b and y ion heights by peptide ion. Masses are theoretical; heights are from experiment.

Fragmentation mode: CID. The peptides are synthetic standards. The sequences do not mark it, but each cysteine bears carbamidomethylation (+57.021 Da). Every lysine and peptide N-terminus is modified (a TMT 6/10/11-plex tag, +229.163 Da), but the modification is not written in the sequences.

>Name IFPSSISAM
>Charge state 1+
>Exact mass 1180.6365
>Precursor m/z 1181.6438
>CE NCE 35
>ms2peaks
343.254 | 12 "b(1)"
490.323 | 68 "b(2)"
587.375 | 3 "b(3)"
674.407 | 18 "b(4)"
692.328 | 19 "y(7)"
761.440 | 66 "b(5)"
839.397 | 41 "y(8)"
874.524 | 76 "b(6)"
961.556 | 75 "b(7)"
1032.593 | 100 "b(8)"

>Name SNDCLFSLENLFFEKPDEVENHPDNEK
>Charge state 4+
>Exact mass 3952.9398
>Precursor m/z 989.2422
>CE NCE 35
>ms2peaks
376.276 | 13 "y(1)"
416.224 | 7 "y(5)(2+)"
431.245 | 2 "b(2)"
484.754 | 4 "y(6)(2+)"
505.318 | 3 "y(2)"
541.775 | 8 "y(7)(2+)"
546.272 | 17 "b(3)"
606.296 | 3 "y(8)(2+)"
619.361 | 25 "y(3)"
655.831 | 8 "y(9)(2+)"
670.350 | 13 "y(13)(3+)"
706.303 | 8 "b(4)"
713.364 | 1 "y(14)(3+)"
720.352 | 11 "y(10)(2+)"
734.388 | 9 "y(4)"
762.387 | 20 "y(15)(3+)"
777.865 | 2 "y(11)(2+)"
811.409 | 9 "y(16)(3+)"
819.387 | 16 "b(5)"
826.392 | 8 "y(12)(2+)"
831.441 | 100 "y(5)"
849.104 | 3 "y(17)(3+)"
887.118 | 9 "y(18)(3+)"
930.133 | 5 "y(19)(3+)"
966.455 | 23 "b(6)"
967.827 | 43 "y(20)(3+)"
968.500 | 18 "y(6)"
996.838 | 10 "y(21)(3+)"
1005.021 | 8 "y(13)(2+)"
1041.843 | 51 "b(22)(3+)"
1045.861 | 5 "y(22)(3+)"
1053.487 | 12 "b(7)"
1069.542 | 12 "y(14)(2+)"
1074.194 | 5 "b(23)(3+)"
1082.543 | 5 "y(7)"
1083.555 | 4 "y(23)(3+)"
1112.536 | 16 "b(24)(3+)"
1136.899 | 4 "y(24)(3+)"
1143.076 | 14 "y(15)(2+)"
1150.550 | 5 "b(25)(3+)"
1152.093 | 42 "b(15)(2+)"
1166.571 | 8 "b(8)"
1175.241 | 2 "y(25)(3+)"
1193.564 | 11 "b(26)(3+)"
1200.619 | 2 "b(16)(2+)"
1211.585 | 4 "y(8)"
1213.255 | 4 "y(26)(3+)"
1216.610 | 32 "y(16)(2+)"
1258.133 | 28 "b(17)(2+)"
1273.152 | 8 "y(17)(2+)"
1295.614 | 10 "b(9)"
1310.654 | 4 "y(9)"
1322.654 | 14 "b(18)(2+)"
1330.174 | 11 "y(18)(2+)"
1372.188 | 5 "b(19)(2+)"
1394.695 | 13 "y(19)(2+)"
1409.657 | 6 "b(10)"
1436.709 | 25 "b(20)(2+)"
1439.696 | 3 "y(10)"
1451.237 | 1 "y(20)(2+)"
1493.731 | 36 "b(21)(2+)"
1494.753 | 15 "y(21)(2+)"
1522.741 | 8 "b(11)"
1554.723 | 3 "y(11)"
1562.260 | 11 "b(22)(2+)"
1651.776 | 5 "y(12)"
1669.809 | 5 "b(12)"
1816.878 | 2 "b(13)"
1819.380 | 2 "y(26)(2+)"
1945.920 | 5 "b(14)"

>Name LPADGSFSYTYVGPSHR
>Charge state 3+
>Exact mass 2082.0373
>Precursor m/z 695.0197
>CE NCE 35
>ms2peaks
248.635 | 4 "y(4)(2+)"
312.178 | 1 "y(2)"
326.680 | 3 "y(6)(2+)"
343.254 | 11 "b(1)"
399.210 | 2 "y(3)"
408.212 | 4 "y(7)(2+)"
440.307 | 3 "b(2)"
458.735 | 7 "y(8)(2+)"
496.263 | 38 "y(4)"
511.344 | 8 "b(3)"
540.267 | 4 "y(9)(2+)"
553.284 | 100 "y(5)"
626.371 | 34 "b(4)"
652.353 | 55 "y(6)"
657.317 | 9 "y(11)(2+)"
683.393 | 22 "b(5)"
729.344 | 7 "y(13)(2+)"
770.425 | 22 "b(6)"
786.857 | 3 "y(14)(2+)"
815.416 | 36 "y(7)"
822.376 | 3 "y(15)(2+)"
870.902 | 9 "y(16)(2+)"
916.464 | 31 "y(8)"
917.493 | 42 "b(7)"
954.970 | 5 "b(16)(2+)"
1004.525 | 13 "b(8)"
1079.527 | 9 "y(9)"
1166.559 | 7 "y(10)"
1167.588 | 11 "b(9)"
1268.636 | 5 "b(10)"
1431.699 | 2 "b(11)"

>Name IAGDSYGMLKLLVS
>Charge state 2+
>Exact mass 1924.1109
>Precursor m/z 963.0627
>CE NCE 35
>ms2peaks
343.254 | 7 "b(1)"
414.291 | 2 "b(2)"
471.313 | 2 "b(3)"
586.340 | 22 "b(4)"
673.372 | 5 "b(5)"
747.923 | 17 "b(10)(2+)"
788.544 | 7 "y(5)"
791.939 | 2 "y(13)(2+)"
804.465 | 39 "b(11)(2+)"
836.435 | 7 "b(6)"
861.007 | 80 "b(12)(2+)"
893.457 | 5 "b(7)"
901.628 | 15 "y(6)"
910.541 | 100 "b(13)(2+)"
1024.497 | 2 "b(8)"
1089.690 | 2 "y(8)"
1137.581 | 5 "b(9)"
1252.754 | 5 "y(9)"
1339.786 | 12 "y(10)"
1511.834 | 2 "y(12)"
1582.871 | 5 "y(13)"

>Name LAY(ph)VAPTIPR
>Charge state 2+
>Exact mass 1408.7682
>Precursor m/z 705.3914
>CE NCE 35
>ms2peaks
272.172 | 73 "y(2)"
343.254 | 42 "b(1)"
385.256 | 28 "y(3)"
414.291 | 21 "b(2)"
486.303 | 4 "y(4)"
534.268 | 2 "y(9)(2+)"
583.356 | 81 "y(5)"
654.393 | 18 "y(6)"
657.321 | 52 "b(3)"
753.462 | 14 "y(7)"
756.389 | 31 "b(4)"
827.427 | 100 "b(5)"
924.479 | 2 "b(6)"
996.491 | 14 "y(8)"
1025.527 | 10 "b(7)"
1067.529 | 57 "y(9)"
1138.611 | 11 "b(8)"
1235.664 | 6 "b(9)"

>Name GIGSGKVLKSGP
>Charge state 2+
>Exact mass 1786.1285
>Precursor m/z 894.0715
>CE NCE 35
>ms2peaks
287.192 | 3 "b(1)"
400.276 | 5 "b(2)"
457.297 | 3 "b(3)"
479.808 | 1 "b(6)(2+)"
529.342 | 2 "b(7)(2+)"
544.329 | 4 "b(4)"
585.884 | 3 "b(8)(2+)"
593.900 | 2 "y(7)(2+)"
601.351 | 2 "b(5)"
617.382 | 17 "y(4)"
622.411 | 3 "y(8)(2+)"
665.927 | 3 "y(9)(2+)"
694.437 | 12 "y(10)(2+)"
730.466 | 14 "y(5)"
750.979 | 30 "y(11)(2+)"
764.513 | 100 "b(9)(2+)"
808.029 | 57 "b(10)(2+)"
829.534 | 9 "y(6)"
836.540 | 56 "b(11)(2+)"
958.609 | 14 "b(6)"
1057.677 | 14 "b(7)"
1170.761 | 20 "b(8)"
1186.792 | 3 "y(7)"
1243.814 | 6 "y(8)"
1330.846 | 4 "y(9)"
1387.867 | 12 "y(10)"
1500.951 | 2 "y(11)"
1615.051 | 3 "b(10)"

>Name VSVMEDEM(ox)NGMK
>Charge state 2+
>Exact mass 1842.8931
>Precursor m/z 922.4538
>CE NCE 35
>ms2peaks
329.239 | 2 "b(1)"
376.276 | 2 "y(1)"
416.271 | 2 "b(2)"
515.339 | 2 "b(3)"
564.338 | 1 "y(3)"
646.380 | 2 "b(4)"
678.381 | 2 "y(4)"
775.422 | 3 "b(5)"
825.416 | 1 "y(5)"
890.449 | 100 "b(6)"
954.459 | 3 "y(6)"
1019.492 | 2 "b(7)"
1069.486 | 2 "y(7)"
1198.528 | 1 "y(8)"
1329.569 | 1 "y(9)"
1515.669 | 2 "y(11)"

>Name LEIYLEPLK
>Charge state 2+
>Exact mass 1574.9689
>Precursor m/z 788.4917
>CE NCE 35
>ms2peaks
343.254 | 13 "b(1)"
376.276 | 24 "y(1)"
472.297 | 48 "b(2)"
489.360 | 4 "y(2)"
585.381 | 34 "b(3)"
586.413 | 100 "y(3)"
715.455 | 24 "y(4)"
748.444 | 39 "b(4)"
828.539 | 29 "y(5)"
861.528 | 28 "b(5)"
990.571 | 80 "b(6)"
991.603 | 58 "y(6)"
1087.624 | 2 "b(7)"
1104.687 | 24 "y(7)"
1200.708 | 11 "b(8)"
1233.729 | 17 "y(8)"

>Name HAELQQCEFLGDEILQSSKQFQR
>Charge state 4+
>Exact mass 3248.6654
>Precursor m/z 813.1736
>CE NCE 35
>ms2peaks
284.158 | 2 "b(3)(2+)"
340.700 | 2 "b(4)(2+)"
367.229 | 2 "b(1)"
404.729 | 11 "b(5)(2+)"
438.266 | 3 "b(2)"
450.246 | 2 "y(3)"
468.759 | 16 "b(6)(2+)"
511.801 | 2 "y(6)(2+)"
548.774 | 6 "b(7)(2+)"
555.317 | 9 "y(7)(2+)"
567.309 | 18 "b(3)"
578.305 | 2 "y(4)"
613.295 | 34 "b(8)(2+)"
619.346 | 10 "y(8)(2+)"
626.681 | 2 "y(14)(3+)"
675.888 | 8 "y(9)(2+)"
680.393 | 11 "b(4)"
686.829 | 54 "b(9)(2+)"
718.718 | 3 "y(16)(3+)"
732.430 | 3 "y(10)(2+)"
743.372 | 33 "b(10)(2+)"
771.882 | 13 "b(11)(2+)"
796.952 | 15 "y(11)(2+)"
808.451 | 3 "b(5)"
829.396 | 4 "b(12)(2+)"
854.465 | 4 "y(12)(2+)"
882.976 | 100 "y(13)(2+)"
893.917 | 2 "b(13)(2+)"
895.129 | 2 "y(20)(3+)"
934.150 | 5 "b(20)(3+)"
936.510 | 4 "b(6)"
939.518 | 36 "y(14)(2+)"
950.459 | 4 "b(14)(2+)"
983.172 | 1 "b(21)(3+)"
1007.001 | 4 "b(15)(2+)"
1013.052 | 35 "y(15)(2+)"
1025.859 | 2 "b(22)(3+)"
1071.030 | 3 "b(16)(2+)"
1077.573 | 21 "y(16)(2+)"
1096.541 | 4 "b(7)"
1114.546 | 4 "b(17)(2+)"
1158.062 | 26 "b(18)(2+)"
1221.618 | 14 "y(18)(2+)"
1285.647 | 1 "y(19)(2+)"

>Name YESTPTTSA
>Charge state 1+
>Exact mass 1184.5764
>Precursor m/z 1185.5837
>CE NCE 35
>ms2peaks
393.234 | 8 "b(1)"
476.235 | 4 "y(5)"
522.276 | 32 "b(2)"
577.283 | 1 "y(6)"
609.308 | 30 "b(3)"
664.315 | 5 "y(7)"
710.356 | 100 "b(4)"
793.357 | 2 "y(8)"
908.456 | 25 "b(6)"
1009.504 | 33 "b(7)"
1096.536 | 33 "b(8)"